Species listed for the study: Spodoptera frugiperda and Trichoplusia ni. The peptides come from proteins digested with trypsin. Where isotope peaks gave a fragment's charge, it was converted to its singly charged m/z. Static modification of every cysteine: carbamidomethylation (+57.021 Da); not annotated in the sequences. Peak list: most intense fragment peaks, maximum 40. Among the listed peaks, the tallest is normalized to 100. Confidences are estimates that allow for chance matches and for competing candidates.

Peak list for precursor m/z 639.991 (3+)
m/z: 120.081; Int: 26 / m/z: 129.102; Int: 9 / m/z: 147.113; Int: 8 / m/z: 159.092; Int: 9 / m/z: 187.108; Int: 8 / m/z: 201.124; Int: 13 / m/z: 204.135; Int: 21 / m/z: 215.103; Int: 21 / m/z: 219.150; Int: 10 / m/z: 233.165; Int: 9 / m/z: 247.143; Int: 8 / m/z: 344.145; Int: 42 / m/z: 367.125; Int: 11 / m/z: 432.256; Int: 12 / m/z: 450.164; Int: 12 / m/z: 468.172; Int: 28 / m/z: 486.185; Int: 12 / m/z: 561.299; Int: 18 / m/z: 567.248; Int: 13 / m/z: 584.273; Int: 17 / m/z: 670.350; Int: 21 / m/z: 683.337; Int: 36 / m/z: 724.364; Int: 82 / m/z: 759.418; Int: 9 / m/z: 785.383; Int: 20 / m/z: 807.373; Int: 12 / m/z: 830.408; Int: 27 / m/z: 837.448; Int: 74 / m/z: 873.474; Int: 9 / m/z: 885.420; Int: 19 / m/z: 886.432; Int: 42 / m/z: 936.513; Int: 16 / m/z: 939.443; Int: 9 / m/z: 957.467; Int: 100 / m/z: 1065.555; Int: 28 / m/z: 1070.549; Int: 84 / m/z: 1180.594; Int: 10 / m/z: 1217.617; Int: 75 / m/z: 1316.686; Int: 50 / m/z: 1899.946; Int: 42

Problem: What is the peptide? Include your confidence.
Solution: QGSETVVFLATDHTVEGK - 0.99

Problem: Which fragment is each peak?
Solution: imm F = 120.081; y1-H2O = 129.102; y1 = 147.113; y2-NH3 = 187.108; int. TV = 201.124; y2 = 204.135; int. VF-CO = 219.150; int. VF = 247.143; b5-NH3 = 486.185; b6-H2O = 584.273; y6 = 670.350; b7-H2O = 683.337; y7 = 785.383; b8-H2O = 830.408; y8 = 886.432; y9-H2O = 939.443; y9 = 957.467; y10 = 1070.549; y11 = 1217.617; y12 = 1316.686

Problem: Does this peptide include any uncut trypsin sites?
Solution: There are none.